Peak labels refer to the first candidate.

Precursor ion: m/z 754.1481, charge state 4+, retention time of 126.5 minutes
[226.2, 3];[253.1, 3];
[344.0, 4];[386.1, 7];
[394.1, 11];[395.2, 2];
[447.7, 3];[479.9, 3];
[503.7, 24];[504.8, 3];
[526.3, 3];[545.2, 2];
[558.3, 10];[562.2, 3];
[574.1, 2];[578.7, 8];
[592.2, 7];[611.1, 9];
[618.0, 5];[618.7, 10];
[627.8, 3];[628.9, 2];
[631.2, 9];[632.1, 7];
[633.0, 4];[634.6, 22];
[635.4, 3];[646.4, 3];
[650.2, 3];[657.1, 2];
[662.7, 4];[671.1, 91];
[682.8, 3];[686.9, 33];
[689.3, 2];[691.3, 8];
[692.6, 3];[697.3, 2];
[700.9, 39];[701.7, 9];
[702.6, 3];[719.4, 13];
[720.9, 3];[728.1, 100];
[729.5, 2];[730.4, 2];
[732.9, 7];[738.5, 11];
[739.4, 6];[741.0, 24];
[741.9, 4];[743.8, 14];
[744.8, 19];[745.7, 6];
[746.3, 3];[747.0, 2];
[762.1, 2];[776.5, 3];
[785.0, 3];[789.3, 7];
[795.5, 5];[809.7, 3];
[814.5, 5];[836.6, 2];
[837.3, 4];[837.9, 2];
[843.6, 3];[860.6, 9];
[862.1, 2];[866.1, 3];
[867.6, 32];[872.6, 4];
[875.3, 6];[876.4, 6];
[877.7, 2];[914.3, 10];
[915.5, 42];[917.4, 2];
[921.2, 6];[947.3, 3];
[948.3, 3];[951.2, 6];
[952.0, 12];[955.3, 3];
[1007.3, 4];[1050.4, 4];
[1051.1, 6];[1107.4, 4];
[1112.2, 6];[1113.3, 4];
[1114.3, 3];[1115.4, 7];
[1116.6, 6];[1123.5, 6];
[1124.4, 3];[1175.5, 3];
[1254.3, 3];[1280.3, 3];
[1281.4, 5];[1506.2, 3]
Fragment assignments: 253.1 is y2 +FS | 574.1 is y5 +SSF | 631.2 is y6 +G | 914.3 is y9 +PSV | 386.1 is b1 +[TMT6plex]-R | 876.4 is b6 | 947.3 is b7 +A | 1115.4 is b9 +PA | 558.3 is b9++ | 671.1 is b11++ +PQ | 719.4 is b12++ +P | 867.6 is b15++ +APQ | 915.5 is b16++ +P | 952.0 is b17++ +A | 1116.6 is b9 isotope
Plausible peptides:
1. [TMT6plex]-RPPPAQAPAPQPAPQPAPTPSVGSSFFS - confident
Formula: C135[13C]4H210N35[15N]O39
Precursor error: -0.9 ppm
Intensity explained: 30%
Bonds covered: 13 of 27
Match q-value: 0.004
Protein match: Synapsin-2 (Syn2, Q64332)
Protein's organism: Mus musculus
Specificity: one end was not made by the enzyme
Order not shown by the fragments: P2-Q6, P8-A9, P10-Q11, A13-Q15, P18-T19, P20-V22, S24-F26, F27-S28

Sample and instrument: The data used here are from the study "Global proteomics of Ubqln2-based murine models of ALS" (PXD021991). The study covers Homo sapiens and Mus musculus. Experimental condition: material: hippocampus; tmt channels: Ubqln2 knockout and wild type littermates mixed; method: TMT10-plex SPS-MS3, Orbitrap Fusion; fraction: 6. Enzyme used for proteolysis: trypsin. Acquired with CID fragmentation. Fragment m/z values are accurate only to about 0.5.